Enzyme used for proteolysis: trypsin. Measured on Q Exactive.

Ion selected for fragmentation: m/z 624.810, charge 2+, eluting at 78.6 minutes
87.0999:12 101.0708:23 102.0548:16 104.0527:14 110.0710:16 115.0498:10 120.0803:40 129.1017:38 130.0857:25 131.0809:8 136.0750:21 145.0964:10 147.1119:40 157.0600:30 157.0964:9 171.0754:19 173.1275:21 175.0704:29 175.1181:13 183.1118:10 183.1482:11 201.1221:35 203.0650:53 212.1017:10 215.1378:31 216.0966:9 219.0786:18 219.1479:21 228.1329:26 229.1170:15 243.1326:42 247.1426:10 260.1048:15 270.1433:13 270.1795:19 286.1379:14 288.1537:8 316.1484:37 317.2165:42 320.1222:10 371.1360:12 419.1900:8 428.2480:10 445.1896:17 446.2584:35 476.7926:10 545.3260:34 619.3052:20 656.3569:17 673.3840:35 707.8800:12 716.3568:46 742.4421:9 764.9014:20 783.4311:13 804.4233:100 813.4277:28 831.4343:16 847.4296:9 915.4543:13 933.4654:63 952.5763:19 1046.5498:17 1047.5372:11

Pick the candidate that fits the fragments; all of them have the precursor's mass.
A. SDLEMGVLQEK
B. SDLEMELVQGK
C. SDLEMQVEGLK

C, namely SDLEMQVEGLK. Looking at matched b and y ions, we get 8 for A, 8 for B and 11 for C.

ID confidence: 0.99
Assignments: 147.1119 y1, 317.2165 y3, 446.2584 y4, 545.3260 y5, 673.3840 y6, 804.4233 y7, 933.4654 y8, 1046.5498 y9, 203.0650 b2, 316.1484 b3, 445.1896 b4, 129.1017 y1-H2O, 130.0857 y1-NH3, 428.2480 y4-H2O, 656.3569 y6-NH3, 915.4543 y8-H2O, 175.0704 a2, 288.1537 a3, 201.1221 int. DL-CO, 215.1378 int. LE-CO, 228.1329 int. QV, 229.1170 int. DL, 243.1326 int. LE, 260.1048 int. MQ, 286.1379 int. VEG, 101.0708 Imm-Q, 102.0548 Imm-E, 104.0527 Imm-M